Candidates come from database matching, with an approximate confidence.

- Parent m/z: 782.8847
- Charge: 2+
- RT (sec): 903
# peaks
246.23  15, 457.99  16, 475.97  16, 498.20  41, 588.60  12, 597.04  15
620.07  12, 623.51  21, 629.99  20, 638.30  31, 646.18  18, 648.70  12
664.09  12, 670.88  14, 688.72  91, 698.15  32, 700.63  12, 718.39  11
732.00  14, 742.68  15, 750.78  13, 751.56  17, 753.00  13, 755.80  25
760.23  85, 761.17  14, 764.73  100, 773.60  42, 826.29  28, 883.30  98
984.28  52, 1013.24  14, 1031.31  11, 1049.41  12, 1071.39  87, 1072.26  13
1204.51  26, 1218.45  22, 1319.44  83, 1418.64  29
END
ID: TSTGFSTGGATVHDVK 0.99
Modified residues: none
Formula: C66H105N19O25
Explained intensity: 61%
Cleavages seen: 13 of 15
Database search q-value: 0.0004
Observed mass: 1563.755 Da
Residues whose order the peaks leave open: T1-S2, G9-A10
Annotation: 883.30 is y9, 688.72 is y14^2, 1071.39 is y11, 1319.44 is b14, 984.28 is y10, 773.60 is p-H2O^2, 498.20 is y4, 698.15 is y6, 638.30 is y13^2, 1418.64 is b15, 826.29 is y8, 1204.51 is b13, 1218.45 is y12, 475.97 is b5-H2O, 246.23 is y2, 597.04 is y5, 1072.26 is y11 isotope, 1049.41 is b12-H2O, 664.09 is b7-H2O

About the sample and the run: The peptides result from digestion with trypsin. Data were collected with CID fragmentation on Orbitrap Fusion Lumos. Fragment m/z values are accurate only to about 0.5.